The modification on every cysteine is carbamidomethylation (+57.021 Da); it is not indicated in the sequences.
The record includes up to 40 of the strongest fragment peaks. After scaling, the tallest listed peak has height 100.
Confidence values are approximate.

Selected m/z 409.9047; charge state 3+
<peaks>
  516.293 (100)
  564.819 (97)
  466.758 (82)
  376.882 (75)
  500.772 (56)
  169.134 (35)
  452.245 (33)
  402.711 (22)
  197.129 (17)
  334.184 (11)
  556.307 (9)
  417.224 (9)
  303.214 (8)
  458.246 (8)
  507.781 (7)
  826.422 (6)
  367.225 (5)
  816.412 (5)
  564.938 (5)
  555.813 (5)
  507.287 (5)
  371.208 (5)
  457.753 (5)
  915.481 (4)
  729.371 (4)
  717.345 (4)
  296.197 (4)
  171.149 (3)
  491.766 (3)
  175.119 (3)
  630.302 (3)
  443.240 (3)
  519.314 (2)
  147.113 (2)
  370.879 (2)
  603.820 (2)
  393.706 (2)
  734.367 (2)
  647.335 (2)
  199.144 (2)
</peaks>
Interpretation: VPVVVCRDRK 99%
Theoretical neutral mass: 1226.6918 Da
Precursor error: +0.4 ppm
Bonds covered: 7 of 9
Organism: Homo sapiens
Stretches of unproven order: C6-D8
Peak annotations:
ion	m/z
y1 +K	147.113
y2 +R	303.214
y5 +CRD	734.367
y6^2 +V	417.224
y7^2 +V	466.758
y8^2 +V	516.293
y9^2 +P	564.819
y9^3	376.882
b2 +VP	197.129
b3 +V	296.197
y5-NH3	717.345
y6-NH3	816.412
y7-NH3	915.481
y7-H2O^2	457.753
y7-NH3^2	458.246
y8-H2O^2	507.287
y8-NH3^2	507.781
y9-H2O^2	555.813
y9-NH3^2	556.307
a2	169.134
int. VV-CO	171.149
int. VV	199.144

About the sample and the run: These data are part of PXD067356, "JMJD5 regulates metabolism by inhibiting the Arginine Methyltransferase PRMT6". Organisms in this study: Homo sapiens and Mus musculus. Recorded for this sample: genotype: JMJD5 catalytically dead mutant. Digestion was done with trypsin. Acquisition details: instrument Orbitrap Fusion Lumos, fragmentation HCD.